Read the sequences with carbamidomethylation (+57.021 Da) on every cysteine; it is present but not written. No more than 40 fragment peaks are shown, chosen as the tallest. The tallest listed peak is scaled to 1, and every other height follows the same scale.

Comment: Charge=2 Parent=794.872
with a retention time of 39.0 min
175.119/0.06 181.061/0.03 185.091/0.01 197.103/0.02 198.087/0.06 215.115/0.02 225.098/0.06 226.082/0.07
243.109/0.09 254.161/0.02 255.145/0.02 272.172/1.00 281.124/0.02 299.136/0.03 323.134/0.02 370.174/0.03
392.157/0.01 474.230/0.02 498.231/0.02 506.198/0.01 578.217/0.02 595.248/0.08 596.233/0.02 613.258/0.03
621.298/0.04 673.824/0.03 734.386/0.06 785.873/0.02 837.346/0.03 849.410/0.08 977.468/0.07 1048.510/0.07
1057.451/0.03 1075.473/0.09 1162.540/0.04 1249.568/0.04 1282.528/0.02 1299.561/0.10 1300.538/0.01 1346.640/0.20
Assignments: 175.119 y1 | 185.091 int(PS) | 215.115 a2 | 225.098 b2-18 | 226.082 b2-17 | 243.109 b2 | 254.161 y2-18 | 255.145 y2-17 | 272.172 y2 | 281.124 int(NPS-18) | 299.136 int(NPS) | 323.134 b3-17 | 370.174 y3-17 | 474.230 y4 | 498.231 int(PSNAQ) | 595.248 b6-17 | 613.258 int(PSNAQD) | 621.298 y5 | 673.824 y12^2+ | 734.386 y6 | 785.873 p-18^2+ | 837.346 b8-18 | 849.410 y7 | 977.468 y8 | 1048.510 y9 | 1162.540 y10 | 1249.568 y11 | 1299.561 b12-18 | 1300.538 b12-17 | 1346.640 y12
Possible identities:
- QNPSNAQDLFSDPR | 0.99
PTMs: none
Elemental formula: C66H101N21O25
Bond coverage: 11 of 13

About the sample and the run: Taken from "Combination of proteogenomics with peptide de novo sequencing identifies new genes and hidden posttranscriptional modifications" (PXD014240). The material is from Sordaria macrospora. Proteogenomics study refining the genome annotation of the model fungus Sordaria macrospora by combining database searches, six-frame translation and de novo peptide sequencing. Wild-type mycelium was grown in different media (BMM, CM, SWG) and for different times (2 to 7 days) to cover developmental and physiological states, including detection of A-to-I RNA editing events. Recorded for this sample: strain: R19027 (wild type); genotype: wild type; genome: PRJNA391581; material: mycelium; time: 7 days; medium: BMM liquid medium; method: trypsin digestion, pH 8. For digestion, trypsin was used.